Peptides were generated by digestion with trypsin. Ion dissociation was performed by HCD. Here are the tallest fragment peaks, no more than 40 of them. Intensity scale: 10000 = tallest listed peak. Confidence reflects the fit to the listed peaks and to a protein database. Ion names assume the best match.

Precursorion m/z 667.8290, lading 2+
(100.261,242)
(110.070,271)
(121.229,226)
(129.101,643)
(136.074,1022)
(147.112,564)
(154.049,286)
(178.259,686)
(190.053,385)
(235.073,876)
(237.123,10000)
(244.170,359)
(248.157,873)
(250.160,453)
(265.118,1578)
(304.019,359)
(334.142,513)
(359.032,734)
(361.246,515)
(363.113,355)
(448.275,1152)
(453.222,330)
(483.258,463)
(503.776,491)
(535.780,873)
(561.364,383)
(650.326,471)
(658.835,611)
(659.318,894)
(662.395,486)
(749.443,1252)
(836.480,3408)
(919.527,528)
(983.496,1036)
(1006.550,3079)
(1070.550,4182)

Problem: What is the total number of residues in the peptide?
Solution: Number of residues: 12.

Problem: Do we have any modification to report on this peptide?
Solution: Yes (oxidation on M4).

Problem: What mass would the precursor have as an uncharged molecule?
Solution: It is 1333.643 Da, since (m/z − 1.00728) × 2 gives that value.

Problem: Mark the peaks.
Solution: 147.11 y1, 248.16 y2, 361.25 y3, 448.28 y4, 561.36 y5, 749.44 y7, 836.48 y8, 983.50 y9, 1070.55 y10, 535.78 y10^2, 265.12 b2, 129.10 y1-H2O, 483.26 y9-H2O^2, 1006.55 y10-CH4SO, 503.78 y10-CH4SO^2, 334.14 b3-H2O, 237.12 a2, 658.84 prec-H2O^2, 659.32 prec-NH3^2, 235.07 internal SM(ox), 136.07 imm(Y)

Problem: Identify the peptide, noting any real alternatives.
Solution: TYSM(ox)SSTLSLTK, 99%